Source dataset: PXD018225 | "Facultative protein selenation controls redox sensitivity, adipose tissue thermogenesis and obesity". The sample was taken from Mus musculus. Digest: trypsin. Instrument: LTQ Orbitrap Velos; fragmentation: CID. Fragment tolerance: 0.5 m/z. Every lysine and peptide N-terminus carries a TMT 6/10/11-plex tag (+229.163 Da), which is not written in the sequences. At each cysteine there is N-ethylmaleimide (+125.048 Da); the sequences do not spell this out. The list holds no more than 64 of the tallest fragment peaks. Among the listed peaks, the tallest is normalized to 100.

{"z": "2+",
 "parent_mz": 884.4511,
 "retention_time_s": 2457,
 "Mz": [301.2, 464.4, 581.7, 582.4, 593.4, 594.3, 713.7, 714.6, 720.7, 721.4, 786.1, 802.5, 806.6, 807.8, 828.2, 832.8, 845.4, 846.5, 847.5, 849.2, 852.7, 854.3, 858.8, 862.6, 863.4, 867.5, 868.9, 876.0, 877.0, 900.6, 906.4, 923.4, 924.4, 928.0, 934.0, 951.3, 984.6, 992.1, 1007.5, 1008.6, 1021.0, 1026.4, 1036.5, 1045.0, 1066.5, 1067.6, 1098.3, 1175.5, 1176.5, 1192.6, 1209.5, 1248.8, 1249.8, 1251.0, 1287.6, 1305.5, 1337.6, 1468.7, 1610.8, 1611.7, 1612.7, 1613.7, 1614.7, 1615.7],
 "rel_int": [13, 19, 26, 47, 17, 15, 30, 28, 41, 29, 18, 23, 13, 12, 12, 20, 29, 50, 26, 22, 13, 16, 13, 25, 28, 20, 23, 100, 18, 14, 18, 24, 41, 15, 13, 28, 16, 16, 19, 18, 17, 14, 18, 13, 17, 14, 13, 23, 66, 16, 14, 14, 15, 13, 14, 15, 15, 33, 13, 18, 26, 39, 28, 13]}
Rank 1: AYEGGSELGGWSLGR [very likely]
Modifications: only the fixed ones; Elemental formula: C75[13C]4H119N20[15N]O25; Calculated mass: 1766.8791 Da; Error: +4.9 ppm; Explained intensity: 11%; Taxon: Mus musculus
Fragment ions: {"b1": 301.2, "b2": 464.4, "b3": 593.4, "y8": 845.4, "b7": 923.4, "b8": 1036.5, "y12": 1175.5, "y13-NH3": 1287.6}